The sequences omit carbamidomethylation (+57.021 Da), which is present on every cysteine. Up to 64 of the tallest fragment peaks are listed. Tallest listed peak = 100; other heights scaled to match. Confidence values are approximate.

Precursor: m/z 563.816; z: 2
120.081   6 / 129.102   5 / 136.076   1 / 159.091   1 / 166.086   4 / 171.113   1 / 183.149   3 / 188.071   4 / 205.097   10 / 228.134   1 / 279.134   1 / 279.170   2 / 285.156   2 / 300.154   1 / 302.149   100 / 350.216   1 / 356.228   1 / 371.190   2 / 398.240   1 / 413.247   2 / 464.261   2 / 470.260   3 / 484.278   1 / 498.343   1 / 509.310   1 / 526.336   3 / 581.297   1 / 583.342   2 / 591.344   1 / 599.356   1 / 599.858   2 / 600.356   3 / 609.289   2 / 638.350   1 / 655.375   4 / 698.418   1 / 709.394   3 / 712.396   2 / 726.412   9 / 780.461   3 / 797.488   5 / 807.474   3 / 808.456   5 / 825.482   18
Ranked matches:
1. KNLGIEAVPW (confidence 99%)
Modifications: none; Intensity explained: 78%; Residues whose order the peaks leave open: K1-L3
Marked peaks: 159.091 is imm W; 171.113 is internal LG; 205.097 is y1; 228.134 is internal NL; 285.156 is internal NLG; 300.154 is internal GIE; 302.149 is y2; 356.228 is b3; 371.190 is internal GIEA; 398.240 is internal NLGI; 413.247 is b4; 498.343 is a5; 509.310 is b5-NH3; 526.336 is b5; 638.350 is b6-NH3; 655.375 is b6; 698.418 is a7; 726.412 is b7; 797.488 is a8; 807.474 is b8-H2O; 808.456 is b8-NH3; 825.482 is b8

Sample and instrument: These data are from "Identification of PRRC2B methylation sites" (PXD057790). Sample species: Homo sapiens. Recorded for this sample: strain: HEK 293T; extract: chymotrypsin digest. Peptides were produced with chymotrypsin as the protease. Mass spectrometer Q Exactive, fragmentation HCD.